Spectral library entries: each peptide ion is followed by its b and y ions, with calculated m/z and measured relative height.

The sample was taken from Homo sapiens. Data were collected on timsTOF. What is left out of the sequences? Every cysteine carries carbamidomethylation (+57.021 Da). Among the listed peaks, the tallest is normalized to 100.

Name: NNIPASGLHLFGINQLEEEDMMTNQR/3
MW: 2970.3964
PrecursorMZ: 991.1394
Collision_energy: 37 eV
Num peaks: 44
229.093 32 b2
303.178 49 y2
325.158 23 y5^2
342.177 100 b3
417.220 28 y3
439.230 36 b4
510.267 46 b5
512.713 31 y8^2
518.268 19 y4
577.234 35 y9^2
597.299 30 b6
641.756 38 y10^2
649.309 20 y5
667.864 27 b13^2
724.886 49 b14^2
767.405 27 b8
780.349 28 y6
788.915 31 b15^2
819.348 27 y13^2
845.457 49 b16^2
895.376 32 y7
904.401 47 y15^2
909.979 31 b17^2
974.500 17 b18^2
1017.548 35 b10
1024.419 21 y8
1039.021 24 b19^2
1096.535 15 b20^2
1153.461 16 y9
1159.549 17 y19^2
1162.055 24 b21^2
1164.616 16 b11
1188.060 23 y20^2
1221.637 16 b12
1227.575 42 b22^2
1231.576 34 y21^2
1267.094 25 y22^2
1278.099 13 b23^2
1282.504 58 y10
1315.620 84 y23^2
1334.722 13 b13
1335.120 53 b24^2
1399.150 11 b25^2
1429.184 31 y25^2

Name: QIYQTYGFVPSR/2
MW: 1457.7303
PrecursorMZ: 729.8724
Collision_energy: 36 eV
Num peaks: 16
359.204 96 y3
405.213 80 b3
458.272 53 y4
533.272 40 b4
605.341 33 y5
634.320 21 b5
662.362 100 y6
797.383 30 b6
825.425 16 y7
854.404 24 b7
926.473 40 y8
1001.473 26 b8
1054.532 47 y9
1100.541 16 b9
1217.595 30 y10
1330.679 15 y11

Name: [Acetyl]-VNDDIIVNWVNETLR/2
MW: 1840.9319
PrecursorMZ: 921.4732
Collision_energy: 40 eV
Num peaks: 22
256.129 21 b2
288.203 18 y2
371.156 9 b3
389.251 16 y3
486.183 68 b4
518.293 3 y4
599.267 100 b5
632.336 36 y5
712.351 41 b6
731.405 22 y6
811.420 16 b7
917.484 27 y7
925.463 5 b8
1031.527 35 y8
1111.542 8 b9
1130.595 19 y9
1210.610 3 b10
1243.679 12 y10
1324.653 5 b11
1356.763 4 y11
1471.790 5 y12
1586.817 9 y13

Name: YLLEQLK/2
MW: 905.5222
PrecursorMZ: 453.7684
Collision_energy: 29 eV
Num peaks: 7
260.197 31 y2
277.155 22 b2
388.255 44 y3
517.298 47 y4
630.382 100 y5
647.340 66 b5
743.466 40 y6

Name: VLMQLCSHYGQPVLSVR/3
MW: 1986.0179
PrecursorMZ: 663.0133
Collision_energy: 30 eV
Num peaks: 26
213.160 23 b2
335.716 100 y6^2
344.200 39 b3
361.219 25 y3
428.256 42 y8^2
472.259 54 b4
474.303 47 y4
585.343 71 b5
595.278 77 b10^2
621.833 65 y11^2
659.308 100 b11^2
670.425 61 y6
701.848 41 y12^2
745.374 43 b6
758.390 97 y13^2
813.910 44 b14^2
822.420 74 y14^2
832.406 39 b7
855.505 49 y8
857.426 88 b15^2
887.940 25 y15^2
944.482 44 y16^2
969.464 48 b8
1189.549 51 b10
1242.659 23 y11
1317.608 25 b11

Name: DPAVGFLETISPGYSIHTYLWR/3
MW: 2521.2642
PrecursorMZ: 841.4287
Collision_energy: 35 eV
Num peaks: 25
284.124 100 b3
361.198 47 y2
383.193 45 b4
440.214 29 b5
538.288 22 y8^2
587.282 25 b6
637.346 20 y4
696.857 31 y11^2
700.366 56 b7
738.393 25 y5
740.373 40 y12^2
796.915 25 y13^2
829.409 14 b8
847.438 62 y14^2
875.452 37 y6
911.960 29 y15^2
968.502 34 y16^2
1042.036 45 y17^2
1043.541 35 b10
1070.547 29 y18^2
1081.544 20 b20^2
1120.081 32 y19^2
1174.583 12 b21^2
1295.653 27 y10
1479.738 16 y12

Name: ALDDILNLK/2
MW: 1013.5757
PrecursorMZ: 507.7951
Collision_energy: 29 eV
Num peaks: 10
260.197 10 y2
374.240 33 y3
415.182 13 b4
487.324 47 y4
528.266 17 b5
600.408 29 y5
641.350 6 b6
715.435 64 y6
830.462 100 y7
943.546 18 y8

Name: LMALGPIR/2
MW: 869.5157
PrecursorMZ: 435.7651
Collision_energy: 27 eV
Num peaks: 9
245.132 47 b2
288.203 27 y2
316.169 30 b3
385.256 38 y3
442.277 24 y4
486.274 40 b5
555.361 72 y5
626.398 100 y6
757.439 79 y7

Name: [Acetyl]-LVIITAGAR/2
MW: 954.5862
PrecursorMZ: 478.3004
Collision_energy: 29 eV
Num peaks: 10
255.170 16 b2
303.178 14 y3
368.254 16 b3
374.215 21 y4
475.262 29 y5
481.338 10 b4
582.386 9 b5
588.346 60 y6
701.430 100 y7
800.499 12 y8

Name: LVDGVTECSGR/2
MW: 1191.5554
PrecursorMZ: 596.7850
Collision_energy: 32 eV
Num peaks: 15
213.160 8 b2
319.172 3 y3
328.187 8 b3
385.208 4 b4
479.203 24 y4
484.277 6 b5
585.324 2 b6
608.246 22 y5
709.293 100 y6
714.367 4 b7
808.362 8 y7
865.383 38 y8
874.398 5 b8
980.410 77 y9
1079.479 5 y10

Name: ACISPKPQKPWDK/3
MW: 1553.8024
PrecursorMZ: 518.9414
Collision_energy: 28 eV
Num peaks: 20
232.075 33 b2
262.140 52 y2
345.159 62 b3
432.191 26 b4
448.219 36 y3
449.743 65 y7^2
513.790 60 y8^2
545.272 81 y4
562.317 49 y9^2
605.833 47 y10^2
657.339 50 b6
662.375 100 y11^2
673.367 26 y5
742.390 71 y12^2
801.425 27 y6
882.450 25 b8
898.478 59 y7
1026.573 30 y8
1123.626 15 y9
1210.658 23 y10

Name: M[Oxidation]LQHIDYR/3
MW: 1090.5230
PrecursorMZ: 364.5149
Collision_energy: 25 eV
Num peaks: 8
320.168 100 b5^2
338.182 48 y2
352.180 93 y5^2
453.209 73 y3
566.293 52 y4
703.352 41 y5
754.355 20 b6
831.411 63 y6

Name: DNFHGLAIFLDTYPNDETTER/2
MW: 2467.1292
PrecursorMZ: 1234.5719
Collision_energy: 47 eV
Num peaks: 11
635.299 62 y5
684.310 49 b6
755.347 44 b7
868.431 46 b8
961.422 54 y8
1015.500 52 b9
1124.485 100 y9
1243.611 35 b11
1340.560 28 y11
1507.722 57 b13
1600.713 43 y13

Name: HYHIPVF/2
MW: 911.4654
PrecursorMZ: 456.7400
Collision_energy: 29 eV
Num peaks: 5
301.130 18 b2
362.207 29 y3
438.188 96 b3
475.292 21 y4
551.273 100 b4